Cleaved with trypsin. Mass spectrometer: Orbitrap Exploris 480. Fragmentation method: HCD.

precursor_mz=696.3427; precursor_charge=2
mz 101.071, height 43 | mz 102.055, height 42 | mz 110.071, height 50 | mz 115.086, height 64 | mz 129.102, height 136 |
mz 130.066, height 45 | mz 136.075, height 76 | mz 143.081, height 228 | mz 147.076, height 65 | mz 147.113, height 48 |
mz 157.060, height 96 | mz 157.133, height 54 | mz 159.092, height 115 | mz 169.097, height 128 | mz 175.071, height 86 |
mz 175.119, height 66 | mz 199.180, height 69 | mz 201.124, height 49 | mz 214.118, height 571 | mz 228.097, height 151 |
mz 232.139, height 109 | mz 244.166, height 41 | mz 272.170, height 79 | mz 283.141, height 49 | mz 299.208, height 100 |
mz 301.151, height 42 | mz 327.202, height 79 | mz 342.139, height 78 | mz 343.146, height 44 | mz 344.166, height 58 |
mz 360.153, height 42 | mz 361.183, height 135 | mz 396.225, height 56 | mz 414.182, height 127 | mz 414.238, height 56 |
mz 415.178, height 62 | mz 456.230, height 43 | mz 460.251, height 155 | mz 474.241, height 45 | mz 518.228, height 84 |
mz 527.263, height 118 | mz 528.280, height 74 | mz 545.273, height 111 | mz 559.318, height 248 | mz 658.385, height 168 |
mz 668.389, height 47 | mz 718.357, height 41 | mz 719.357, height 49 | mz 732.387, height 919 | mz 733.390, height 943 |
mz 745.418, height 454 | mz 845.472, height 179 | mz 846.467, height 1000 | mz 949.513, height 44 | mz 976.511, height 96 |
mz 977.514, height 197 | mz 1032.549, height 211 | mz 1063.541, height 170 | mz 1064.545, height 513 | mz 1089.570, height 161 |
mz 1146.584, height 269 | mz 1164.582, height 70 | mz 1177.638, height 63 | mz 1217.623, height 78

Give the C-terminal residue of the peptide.
Arginine [R].

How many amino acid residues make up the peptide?
Length: 14 residues.

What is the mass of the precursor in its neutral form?
1390.671 Da, found by subtracting 1.00728 from the m/z and multiplying the difference by 2.

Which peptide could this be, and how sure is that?
SSAGGWTSVVVEGR
P(correct): 90%
Runners-up: nothing close

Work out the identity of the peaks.
102.055 imm. E; 147.076 a2; 157.060 b2-H2O; 159.092 imm. W; 175.071 b2; 175.119 y1; 228.097 b3-H2O; 232.139 y2; 342.139 b5-H2O; 360.153 b5; 361.183 y3; 460.251 y4; 559.318 y5; 658.385 y6; 745.418 y7; 846.467 y8; 1032.549 y9; 1089.570 y10; 1146.584 y11; 1217.623 y12
Likely interfering peptide: AAALSMIPTSTGAAK/2 at m/z 695.37, with 143.081 b2; 147.113 y1; 214.118 b3; 327.202 b4; 545.273 b6; 732.387 y8; 845.472 y9; 976.511 y10; 1063.541 y11